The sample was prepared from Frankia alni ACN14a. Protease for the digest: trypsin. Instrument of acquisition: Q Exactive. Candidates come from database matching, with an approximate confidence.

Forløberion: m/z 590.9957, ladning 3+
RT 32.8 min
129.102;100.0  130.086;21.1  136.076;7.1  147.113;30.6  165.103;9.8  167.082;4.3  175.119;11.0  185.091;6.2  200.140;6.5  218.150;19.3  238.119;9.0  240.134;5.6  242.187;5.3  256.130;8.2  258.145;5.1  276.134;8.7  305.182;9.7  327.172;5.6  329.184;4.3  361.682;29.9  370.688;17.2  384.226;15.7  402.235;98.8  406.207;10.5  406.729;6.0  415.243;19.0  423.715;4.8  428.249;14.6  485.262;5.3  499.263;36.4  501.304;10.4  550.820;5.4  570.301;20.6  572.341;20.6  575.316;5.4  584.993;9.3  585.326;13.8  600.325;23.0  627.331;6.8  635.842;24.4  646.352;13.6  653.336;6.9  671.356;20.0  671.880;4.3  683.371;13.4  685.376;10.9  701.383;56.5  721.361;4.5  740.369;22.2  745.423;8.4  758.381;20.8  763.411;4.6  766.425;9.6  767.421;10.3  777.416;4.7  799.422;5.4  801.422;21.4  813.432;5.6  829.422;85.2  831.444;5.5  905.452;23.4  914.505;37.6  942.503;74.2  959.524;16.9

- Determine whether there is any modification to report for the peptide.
  No modification to report.

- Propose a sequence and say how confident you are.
  RGGIDATSAIKEAVPSAK
Confidence: 0.99

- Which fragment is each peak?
  129.10 (y1-H2O) | 130.09 (y1-NH3) | 147.11 (y1) | 167.08 (internal PS-H2O) | 185.09 (internal PS) | 200.14 (y2-H2O) | 218.15 (y2) | 238.12 (internal PSA-H2O) | 240.13 (internal KE-H2O) | 242.19 (internal IK) | 256.13 (internal PSA) | 258.15 (internal KE) | 305.18 (y3) | 327.17 (b7-H2O++) | 329.18 (internal KEA) | 370.69 (b8-H2O++) | 384.23 (y4-H2O) | 402.24 (y4) | 406.21 (b9-H2O++) | 406.73 (y8-NH3++) | 415.24 (y8++) | 428.25 (internal KEAV) | 499.26 (b5) | 501.30 (y5) | 550.82 (y11++) | 570.30 (b6) | 572.34 (y6) | 584.99 (p-H2O+++) | 585.33 (p-NH3+++) | 600.33 (b12++) | 627.33 (b13-NH3++) | 635.84 (b13++) | 653.34 (b7-H2O) | 683.37 (y7-H2O) | 685.38 (b14++) | 701.38 (y7) | 740.37 (b8-H2O) | 758.38 (b8) | 777.42 (b16++) | 799.42 (y17-NH3++) | 801.42 (a9) | 829.42 (b9) | 914.51 (a10) | 942.50 (b10)

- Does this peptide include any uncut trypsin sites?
  The count is 2, after R1 and K11.

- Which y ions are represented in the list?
  y1, y2, y3, y4, y5, y6, y7, y8 and y11.